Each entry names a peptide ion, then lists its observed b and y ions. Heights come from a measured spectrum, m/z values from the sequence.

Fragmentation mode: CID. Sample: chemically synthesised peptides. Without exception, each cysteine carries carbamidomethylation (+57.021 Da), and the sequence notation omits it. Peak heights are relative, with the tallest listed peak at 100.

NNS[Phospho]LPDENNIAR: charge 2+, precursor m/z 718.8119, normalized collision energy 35
229.093; 3 "b2+"
246.156; 3 "y2+"
359.240; 2 "y3+"
396.091; 3 "b3+"
464.728; 5 "y8++"
473.283; 6 "y4+"
509.176; 3 "b4+"
521.270; 2 "y9++"
587.326; 8 "y5+"
604.769; 1 "y10++"
661.790; 20 "y11++"
831.396; 2 "y7+"
928.448; 100 "y8+"
1041.532; 8 "y9+"
1191.468; 2 "b10+"
1208.531; 4 "y10+"
1262.505; 1 "b11+"

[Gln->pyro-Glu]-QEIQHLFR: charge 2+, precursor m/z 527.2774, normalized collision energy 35
175.119; 9 "y1+"
241.082; 2 "b2+"
286.669; 10 "y4++"
322.187; 53 "y2+"
350.698; 5 "y5++"
354.166; 13 "b3+"
407.240; 18 "y6++"
435.271; 59 "y3+"
482.225; 3 "b4+"
572.330; 100 "y4+"
619.283; 37 "b5+"
700.389; 23 "y5+"
732.367; 28 "b6+"
813.473; 2 "y6+"
879.436; 13 "b7+"

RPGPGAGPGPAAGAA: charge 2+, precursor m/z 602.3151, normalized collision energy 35
254.161; 5 "b2+"
289.151; 1 "y4+"
457.241; 2 "y6+"
458.243; 7 "b11++"
493.762; 34 "b12++"
522.273; 29 "b13++"
536.294; 5 "b6+"
557.791; 100 "b14++"
593.315; 11 "b7+"
611.315; 3 "y8+"
668.336; 5 "y9+"
747.390; 3 "b9+"
915.480; 6 "b11+"
950.469; 9 "y13+"
986.517; 4 "b12+"
1043.538; 1 "b13+"

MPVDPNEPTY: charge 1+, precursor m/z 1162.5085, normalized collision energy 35
380.182; 14 "y3+"
443.196; 12 "b4+"
509.224; 5 "y4+"
540.249; 2 "b5+"
623.267; 2 "y5+"
654.292; 12 "b6+"
720.320; 75 "y6+"
783.334; 100 "b7+"
835.347; 29 "y7+"
880.387; 3 "b8+"
934.415; 1 "y8+"
981.435; 13 "b9+"
1031.468; 9 "y9+"

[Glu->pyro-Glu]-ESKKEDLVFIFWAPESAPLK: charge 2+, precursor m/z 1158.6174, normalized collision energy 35
357.250; 16 "y3+"
428.287; 4 "y4+"
455.261; 8 "b4+"
515.319; 14 "y5+"
584.304; 9 "b5+"
586.322; 3 "b10++"
644.361; 2 "y6+"
699.331; 23 "b6+"
741.414; 79 "y7+"
812.415; 88 "b7+"
866.969; 3 "y15++"
911.483; 82 "b8+"
980.496; 4 "b17++"
995.538; 13 "y17++"
998.531; 63 "y9+"
1029.023; 1 "b18++"
1058.552; 42 "b9+"
1059.585; 31 "y18++"
1085.565; 3 "b19++"
1145.599; 66 "y10+"
1171.636; 71 "b10+"
1258.683; 52 "y11+"
1318.704; 42 "b11+"
1405.751; 100 "y12+"
1504.783; 71 "b12+"
1575.821; 49 "b13+"
1617.904; 22 "y14+"
1672.873; 1 "b14+"
1732.931; 8 "y15+"
1801.916; 6 "b15+"
1861.974; 6 "y16+"
1888.948; 2 "b16+"
1959.985; 15 "b17+"

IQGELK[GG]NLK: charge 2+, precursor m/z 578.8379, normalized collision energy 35
242.150; 20 "b2+"
260.197; 2 "y2+"
299.171; 3 "b3+"
374.240; 10 "y3+"
428.214; 4 "b4+"
458.267; 3 "y7++"
505.785; 2 "b8++"
522.296; 19 "y8++"
541.298; 3 "b5+"
616.378; 11 "y4+"
729.462; 15 "y5+"
783.436; 6 "b6+"
858.504; 5 "y6+"
897.479; 3 "b7+"
915.526; 100 "y7+"
1010.563; 6 "b8+"
1043.584; 1 "y8+"

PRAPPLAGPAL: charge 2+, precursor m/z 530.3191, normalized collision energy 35
203.139; 1 "y2+"
254.161; 9 "b2+"
300.192; 21 "y3+"
325.198; 5 "b3+"
357.213; 27 "y4+"
380.727; 6 "b8++"
422.251; 2 "b4+"
428.250; 16 "y5+"
429.253; 38 "b9++"
464.772; 100 "b10++"
481.793; 2 "y10++"
632.388; 31 "b6+"
638.387; 2 "y7+"
703.425; 51 "b7+"
735.440; 7 "y8+"
760.446; 37 "b8+"
806.477; 8 "y9+"
928.536; 6 "b10+"

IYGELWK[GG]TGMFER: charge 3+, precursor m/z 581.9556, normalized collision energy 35
277.155; 9 "b2+"
304.162; 2 "y2+"
334.176; 1 "b3+"
370.673; 2 "y6++"
451.230; 6 "y3+"
463.219; 3 "b4+"
491.742; 10 "y7++"
502.764; 4 "b7++"
553.287; 2 "b8++"
639.292; 11 "y5+"
641.324; 8 "y9++"
647.318; 3 "b10++"
705.845; 8 "y10++"
720.853; 3 "b11++"
734.356; 100 "y11++"
740.340; 13 "y6+"
762.382; 5 "b6+"
815.888; 18 "y12++"
982.477; 1 "y7+"
1004.520; 1 "b7+"

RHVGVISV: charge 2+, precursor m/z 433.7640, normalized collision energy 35
205.118; 56 "y2+"
275.166; 7 "b5++"
294.167; 10 "b2+"
318.202; 50 "y3+"
331.708; 37 "b6++"
375.224; 99 "b7++"
393.236; 17 "b3+"
417.271; 2 "y4+"
450.257; 4 "b4+"
474.292; 6 "y5+"
549.326; 69 "b5+"
573.361; 7 "y6+"
662.410; 100 "b6+"
749.442; 7 "b7+"

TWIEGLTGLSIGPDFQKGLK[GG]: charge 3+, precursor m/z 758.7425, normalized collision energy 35
261.156; 20 "y1+"
288.134; 92 "b2+"
374.240; 3 "y2+"
401.218; 23 "b3+"
417.745; 2 "y6++"
431.261; 6 "y3+"
523.785; 16 "y8++"
530.261; 19 "b4+"
552.296; 27 "y9++"
559.356; 7 "y4+"
587.282; 5 "b5+"
608.838; 13 "y10++"
652.354; 19 "y11++"
687.415; 3 "y5+"
700.366; 13 "b6+"
708.896; 11 "y12++"
737.407; 42 "y13++"
787.930; 31 "y14++"
801.414; 8 "b7+"
834.483; 7 "y6+"
844.473; 26 "y15++"
858.436; 4 "b8+"
872.983; 89 "y16++"
922.483; 2 "b17++"
937.505; 100 "y17++"
949.510; 1 "y7+"
950.994; 4 "b18++"
971.520; 7 "b9+"
994.047; 6 "y18++"
1007.536; 6 "b19++"
1046.563; 17 "y8+"
1058.552; 3 "b10+"
1087.086; 3 "y19++"
1103.584; 25 "y9+"
1171.636; 1 "b11+"
1216.668; 4 "y10+"
1228.657; 2 "b12+"
1303.700; 5 "y11+"
1473.806; 1 "y13+"